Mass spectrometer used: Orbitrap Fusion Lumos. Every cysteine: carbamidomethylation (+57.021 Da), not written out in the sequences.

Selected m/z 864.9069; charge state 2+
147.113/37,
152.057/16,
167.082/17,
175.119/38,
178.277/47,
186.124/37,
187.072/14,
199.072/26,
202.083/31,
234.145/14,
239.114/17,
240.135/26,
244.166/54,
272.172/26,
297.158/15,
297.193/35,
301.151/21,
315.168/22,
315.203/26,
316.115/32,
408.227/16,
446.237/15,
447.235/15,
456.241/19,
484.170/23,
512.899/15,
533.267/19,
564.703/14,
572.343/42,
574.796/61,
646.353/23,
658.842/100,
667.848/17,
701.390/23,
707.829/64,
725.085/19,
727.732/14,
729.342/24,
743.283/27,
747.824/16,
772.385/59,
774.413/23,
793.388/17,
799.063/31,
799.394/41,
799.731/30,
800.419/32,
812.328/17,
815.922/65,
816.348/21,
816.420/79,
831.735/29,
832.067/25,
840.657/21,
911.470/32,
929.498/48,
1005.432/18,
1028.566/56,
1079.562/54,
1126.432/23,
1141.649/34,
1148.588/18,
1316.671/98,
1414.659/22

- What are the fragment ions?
  658.84 = y13-H3PO4^2, 1316.67 = y13-H3PO4, 816.42 = precursor-H3PO4^2+i, 815.92 = precursor-H3PO4^2, 707.83 = y13^2, 574.80 = y11-H3PO4^2, 1079.56 = y10, 175.12 = y1, 911.47 = y8, 202.08 = b2, 272.17 = y2, 646.35 = y6, 774.41 = y7, 315.17 = b3, 1414.66 = y13, 533.27 = y5, 456.24 = y8^2, 1148.59 = y11-H3PO4, 297.16 = b3-H2O, 447.24 = y8-H2O^2, 446.24 = y4

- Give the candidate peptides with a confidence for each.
  NSLPAS(+79.97)PAHQLSSSPR
Probability correct: 0.99

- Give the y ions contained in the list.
  y1, y2, y4, y5, y6, y7, y8, y10 and y13.